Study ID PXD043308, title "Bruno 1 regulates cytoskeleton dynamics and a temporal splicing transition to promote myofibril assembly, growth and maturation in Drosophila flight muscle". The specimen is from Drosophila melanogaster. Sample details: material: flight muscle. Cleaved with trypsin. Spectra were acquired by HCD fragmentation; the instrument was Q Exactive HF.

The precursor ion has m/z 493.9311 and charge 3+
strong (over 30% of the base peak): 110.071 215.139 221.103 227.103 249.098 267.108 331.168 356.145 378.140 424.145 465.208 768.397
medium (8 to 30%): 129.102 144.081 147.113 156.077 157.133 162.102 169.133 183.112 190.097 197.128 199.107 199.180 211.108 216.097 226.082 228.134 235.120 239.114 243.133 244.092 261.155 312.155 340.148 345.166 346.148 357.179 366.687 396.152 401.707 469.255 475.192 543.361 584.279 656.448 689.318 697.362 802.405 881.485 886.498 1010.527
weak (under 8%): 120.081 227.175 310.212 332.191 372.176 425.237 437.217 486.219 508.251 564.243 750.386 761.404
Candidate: INELEIALDHANK (confident, 99%)
Mods: none; Chemical formula: C64H106N18O22; Calculated mass: 1478.7729 Da; Bonds covered: 11 of 12; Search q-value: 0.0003; Precursor neutral mass: 1478.771 Da; Residues whose order the peaks leave open: I1-N2
Marked peaks: 110.07 imm. H, 129.10 y1-H2O, 147.11 y1, 211.11 b2-NH3, 228.13 b2, 261.16 y2, 332.19 y3, 340.15 b3-NH3, 357.18 b3, 372.18 ELE internal, 437.22 ALDH internal, 469.26 y4, 486.22 NELE internal, 584.28 y5, 697.36 y6, 750.39 y7-H2O, 768.40 y7, 881.49 y8, 1010.53 y9